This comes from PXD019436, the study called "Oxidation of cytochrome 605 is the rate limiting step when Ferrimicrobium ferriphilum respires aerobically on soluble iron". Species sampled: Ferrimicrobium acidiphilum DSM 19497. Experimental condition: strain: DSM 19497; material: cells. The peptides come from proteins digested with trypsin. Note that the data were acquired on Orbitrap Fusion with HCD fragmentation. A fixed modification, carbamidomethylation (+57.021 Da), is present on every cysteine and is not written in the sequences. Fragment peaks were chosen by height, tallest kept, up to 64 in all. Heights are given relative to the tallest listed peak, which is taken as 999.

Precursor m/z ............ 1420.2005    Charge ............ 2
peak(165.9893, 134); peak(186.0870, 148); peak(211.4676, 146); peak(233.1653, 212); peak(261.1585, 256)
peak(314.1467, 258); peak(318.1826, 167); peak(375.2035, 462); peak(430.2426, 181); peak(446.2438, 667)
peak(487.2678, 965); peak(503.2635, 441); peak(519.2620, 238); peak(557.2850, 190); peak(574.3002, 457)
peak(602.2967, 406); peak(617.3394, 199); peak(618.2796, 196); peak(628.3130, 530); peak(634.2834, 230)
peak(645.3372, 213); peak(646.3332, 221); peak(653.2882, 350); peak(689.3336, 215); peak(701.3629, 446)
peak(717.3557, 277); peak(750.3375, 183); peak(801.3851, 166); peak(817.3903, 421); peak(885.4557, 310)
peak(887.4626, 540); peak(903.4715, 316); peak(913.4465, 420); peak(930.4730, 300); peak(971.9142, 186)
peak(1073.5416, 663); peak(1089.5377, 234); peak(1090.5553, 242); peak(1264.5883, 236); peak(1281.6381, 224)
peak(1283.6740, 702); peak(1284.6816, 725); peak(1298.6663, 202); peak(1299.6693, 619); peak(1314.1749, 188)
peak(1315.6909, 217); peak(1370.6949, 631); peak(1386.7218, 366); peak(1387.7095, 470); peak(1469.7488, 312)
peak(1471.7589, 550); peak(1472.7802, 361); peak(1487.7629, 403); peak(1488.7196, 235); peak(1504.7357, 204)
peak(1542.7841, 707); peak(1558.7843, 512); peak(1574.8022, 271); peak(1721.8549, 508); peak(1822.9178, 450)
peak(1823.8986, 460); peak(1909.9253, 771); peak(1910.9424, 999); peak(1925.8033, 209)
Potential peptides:
1. FLNAQAGDLSTYATSPIW(+15.99)SVVDGPWK | weak, 60%
2. FLNAQAGDLSTYATSP(+15.99)IWSVVDGPWK | very weak, 15%
The site of the modification is ambiguous.
Precursor neutral mass: 2838.386 Da
Fragment ions (top candidate):
m/z 430.2426: y3 +PWK
m/z 487.2678: y4 +G
m/z 602.2967: y5 +D
m/z 701.3629: y6 +V
m/z 887.4626: y8 +SV
m/z 1089.5377: y9 +W(+15.99)
m/z 1299.6693: y11 +PI
m/z 1386.7218: y12 +S
m/z 1487.7629: y13 +T
m/z 1558.7843: y14 +A
m/z 1721.8549: y15 +Y
m/z 1822.9178: y16 +T
m/z 1909.9253: y17 +S
m/z 261.1585: b2 +FL
m/z 375.2035: b3 +N
m/z 446.2438: b4 +A
m/z 574.3002: b5 +Q
m/z 645.3372: b6 +A
m/z 817.3903: b8 +GD
m/z 930.4730: b9 +L
m/z 1281.6381: y11-H2O
m/z 1469.7488: y13-H2O
m/z 628.3130: b6-NH3
m/z 913.4465: b9-NH3
m/z 1264.5883: b12-NH3
m/z 233.1653: a2
m/z 617.3394: a6
m/z 186.0870: internal NA
m/z 314.1467: internal NAQ
m/z 1910.9424: y17 isotope